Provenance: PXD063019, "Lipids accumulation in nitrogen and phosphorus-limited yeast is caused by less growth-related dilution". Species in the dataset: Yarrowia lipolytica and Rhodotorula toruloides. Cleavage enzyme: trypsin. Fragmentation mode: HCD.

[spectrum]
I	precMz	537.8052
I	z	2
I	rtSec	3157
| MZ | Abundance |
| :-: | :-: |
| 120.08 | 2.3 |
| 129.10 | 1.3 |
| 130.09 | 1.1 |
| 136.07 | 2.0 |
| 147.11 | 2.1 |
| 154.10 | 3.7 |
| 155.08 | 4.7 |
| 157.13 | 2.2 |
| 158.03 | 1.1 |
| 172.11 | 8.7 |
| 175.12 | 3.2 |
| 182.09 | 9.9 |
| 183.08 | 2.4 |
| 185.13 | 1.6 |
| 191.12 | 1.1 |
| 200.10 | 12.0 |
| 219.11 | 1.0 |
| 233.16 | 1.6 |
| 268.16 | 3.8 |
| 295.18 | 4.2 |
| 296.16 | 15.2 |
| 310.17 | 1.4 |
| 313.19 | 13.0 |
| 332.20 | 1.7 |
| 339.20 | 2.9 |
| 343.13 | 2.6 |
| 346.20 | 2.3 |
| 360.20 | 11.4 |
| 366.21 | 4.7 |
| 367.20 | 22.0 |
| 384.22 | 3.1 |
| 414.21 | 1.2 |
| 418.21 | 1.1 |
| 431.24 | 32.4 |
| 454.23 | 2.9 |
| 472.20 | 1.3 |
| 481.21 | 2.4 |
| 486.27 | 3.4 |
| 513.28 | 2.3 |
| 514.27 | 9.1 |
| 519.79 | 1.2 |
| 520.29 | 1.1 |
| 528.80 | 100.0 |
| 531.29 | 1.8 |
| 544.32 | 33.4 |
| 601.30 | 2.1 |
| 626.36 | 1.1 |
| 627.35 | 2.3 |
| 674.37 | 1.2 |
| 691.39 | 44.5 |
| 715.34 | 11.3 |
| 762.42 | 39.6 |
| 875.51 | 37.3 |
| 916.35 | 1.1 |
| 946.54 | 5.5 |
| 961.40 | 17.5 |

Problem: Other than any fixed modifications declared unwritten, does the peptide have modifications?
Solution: No, nothing to report.

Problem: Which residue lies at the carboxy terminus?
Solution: It is arginine (R).

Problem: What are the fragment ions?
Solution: 528.80 p-H2O 2+, 691.39 y6, 762.42 y7, 875.51 y8, 544.32 y5, 431.24 y4, 367.20 b4-NH3, 296.16 b3-NH3, 313.19 b3, 200.10 b2, 360.20 y3, 182.09 b2-H2O, 514.27 b5-NH3, 172.11 a2, 946.54 y9, 366.21 b4-H2O, 295.18 b3-H2O, 175.12 y1, 384.22 b4, 183.08 b2-NH3, 120.08 imm(F), 513.28 b5-H2O, 346.20 y6 2+, 627.35 b6-NH3, 157.13 internal AL-CO, 531.29 b5, 332.20 internal LAF, 185.13 internal AL, 414.21 y4-NH3, 626.36 b6-H2O, 191.12 internal AF-CO, 219.11 internal AF

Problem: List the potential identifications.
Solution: {"QALAFIAGQR": "99%"}

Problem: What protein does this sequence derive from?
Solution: RHTO0S24e01596g1_1 (RHTO0S_24e01596g, A0A061BGW2, Rhodotorula toruloides), residues 1749 to 1758; number of other genes with the same peptide: 3.

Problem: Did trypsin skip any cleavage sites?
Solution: Missed sites: 0.

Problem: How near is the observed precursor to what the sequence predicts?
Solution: Using the theoretical m/z of 537.8064, one obtains an error of -2.2 ppm.